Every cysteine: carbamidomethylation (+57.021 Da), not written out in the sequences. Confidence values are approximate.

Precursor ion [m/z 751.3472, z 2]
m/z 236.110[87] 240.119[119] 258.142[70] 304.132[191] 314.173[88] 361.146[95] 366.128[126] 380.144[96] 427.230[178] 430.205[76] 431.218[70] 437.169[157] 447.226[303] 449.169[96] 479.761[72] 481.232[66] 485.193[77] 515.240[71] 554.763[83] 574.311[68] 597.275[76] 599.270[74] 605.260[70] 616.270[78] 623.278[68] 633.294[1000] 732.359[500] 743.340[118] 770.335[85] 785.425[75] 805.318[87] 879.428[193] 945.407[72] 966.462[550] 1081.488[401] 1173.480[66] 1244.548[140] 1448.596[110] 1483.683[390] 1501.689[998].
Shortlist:
- VGTYDSFVGEGSAGR 99%
Chemical formula: C64H96N18O24
Calculated monoisotopic mass: 1500.6845 Da
Cleavages seen: 7 of 14
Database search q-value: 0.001
Taxon: Halobacterium salinarum
Residues whose order the peaks leave open: V1-T3, G9-E10, G11-R15
Fragment annotation:
m/z 236.110[87] [?] 240.119[119] [?] 258.142[70] [b3+] 304.132[191] [?] 314.173[88] [?] 361.146[95] [?] 366.128[126] [int YDS] 380.144[96] [int TYD] 427.230[178] [?] 430.205[76] [y5-NH3+] 431.218[70] [y9-H2O++] 437.169[157] [?] 447.226[303] [y5+] 449.169[96] [?] 479.761[72] [?] 481.232[66] [?] 485.193[77] [?] 515.240[71] [?] 554.763[83] [?] 574.311[68] [?] 597.275[76] [?] 599.270[74] [?] 605.260[70] [b6-H2O+] 616.270[78] [y7-NH3+] 623.278[68] [?] 633.294[1000] [y7+] 732.359[500] [y8+] 743.340[118] [?] 770.335[85] [b7+] 785.425[75] [?] 805.318[87] [?] 879.428[193] [y9+] 945.407[72] [?] 966.462[550] [y10+] 1081.488[401] [y11+] 1173.480[66] [?] 1244.548[140] [y12+] 1448.596[110] [?] 1483.683[390] [?] 1501.689[998] [prec+].

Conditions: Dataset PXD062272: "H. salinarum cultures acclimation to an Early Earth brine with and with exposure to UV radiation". The origin of the sample is Halobacterium salinarum NRC-1. Sample details: strain: NRC-1; material: cell envelope extract; extract: cell envelope proteins, tryptic digest. Digestion enzyme: trypsin. Acquired on maXis.